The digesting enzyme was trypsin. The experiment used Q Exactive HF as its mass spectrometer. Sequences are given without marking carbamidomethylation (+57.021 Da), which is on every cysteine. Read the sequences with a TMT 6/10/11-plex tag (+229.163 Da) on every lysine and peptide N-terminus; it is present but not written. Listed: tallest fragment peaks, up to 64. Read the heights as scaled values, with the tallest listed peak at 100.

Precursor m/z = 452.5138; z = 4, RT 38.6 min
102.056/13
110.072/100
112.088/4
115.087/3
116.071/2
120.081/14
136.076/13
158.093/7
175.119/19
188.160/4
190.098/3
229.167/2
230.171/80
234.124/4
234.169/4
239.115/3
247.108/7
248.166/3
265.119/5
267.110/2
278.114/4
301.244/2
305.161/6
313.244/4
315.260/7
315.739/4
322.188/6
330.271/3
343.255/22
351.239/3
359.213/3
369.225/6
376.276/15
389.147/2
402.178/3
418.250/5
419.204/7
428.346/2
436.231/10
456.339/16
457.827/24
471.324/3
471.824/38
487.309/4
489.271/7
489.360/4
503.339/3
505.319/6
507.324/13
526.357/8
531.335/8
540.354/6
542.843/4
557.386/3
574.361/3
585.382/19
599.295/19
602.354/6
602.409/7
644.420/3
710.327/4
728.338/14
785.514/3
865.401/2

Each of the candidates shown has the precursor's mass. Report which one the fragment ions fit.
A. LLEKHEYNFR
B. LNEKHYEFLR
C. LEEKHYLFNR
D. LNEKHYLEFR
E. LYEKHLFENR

Choose A, LLEKHEYNFR. Matching the b and y ions to the spectrum gives 11 for A, 2 for B, 3 for C, 3 for D and 2 for E.

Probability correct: 99%
Ion assignments:
102.056: E immonium
110.072: H immonium
112.088: R-NH3 immonium
120.081: F immonium
136.076: Y immonium
158.093: y_1-NH3
175.119: y_1
230.171: intact tag
239.115: internal HE-CO
267.110: internal HE
278.114: internal YN
305.161: y_2-NH3
315.260: a_1
322.188: y_2
343.255: b_1
419.204: y_3-NH3
428.346: a_2
436.231: y_3
456.339: b_2
471.824: b_4++
487.309: internal EK
540.354: b_5++
557.386: a_3
585.382: b_3
599.295: y_4
710.327: y_5-H2O
728.338: y_5
865.401: y_6